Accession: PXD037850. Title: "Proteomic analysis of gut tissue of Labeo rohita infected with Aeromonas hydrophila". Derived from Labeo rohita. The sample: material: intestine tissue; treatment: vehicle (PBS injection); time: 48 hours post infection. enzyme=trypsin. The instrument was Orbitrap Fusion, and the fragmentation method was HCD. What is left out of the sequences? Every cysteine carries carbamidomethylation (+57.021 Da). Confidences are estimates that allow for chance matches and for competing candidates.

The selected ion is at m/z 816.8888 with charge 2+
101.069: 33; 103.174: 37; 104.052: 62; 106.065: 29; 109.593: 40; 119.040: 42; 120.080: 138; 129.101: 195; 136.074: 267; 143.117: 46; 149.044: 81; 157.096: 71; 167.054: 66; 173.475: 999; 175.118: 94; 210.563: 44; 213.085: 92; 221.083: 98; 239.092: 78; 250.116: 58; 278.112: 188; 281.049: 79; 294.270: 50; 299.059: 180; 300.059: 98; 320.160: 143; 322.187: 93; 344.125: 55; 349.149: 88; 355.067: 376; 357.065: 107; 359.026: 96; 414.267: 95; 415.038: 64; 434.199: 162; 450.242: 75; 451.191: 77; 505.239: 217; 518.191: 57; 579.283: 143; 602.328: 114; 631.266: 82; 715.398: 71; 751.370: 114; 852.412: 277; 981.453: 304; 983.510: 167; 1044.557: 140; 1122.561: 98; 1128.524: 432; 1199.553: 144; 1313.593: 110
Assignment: [Carbamyl]-IYNAFETTAEQFR
Conf.: very likely, 90%
Not ruled out: -
Modifications: carbamylation on the N-terminus | Error: +3.1 ppm | Intensity explained: 47% | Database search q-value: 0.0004 | Measured neutral mass: 1631.763 Da | Order not shown by the fragments: T8-A9
Matched peaks:
y9 1128.524
y8 981.453
y7 852.412
Imm-Y 136.074
b4 505.239
a1 129.101
int(YN) 278.112
b3 434.199
y10 1199.553
y4 579.283
b2 320.160
Imm-F 120.080
y6 751.370
y11 1313.593
y1 175.118
y2 322.187
int(YNA) 349.149
y3 450.242
b1 157.096
int(YN-CO) 250.116
Imm-Q 101.069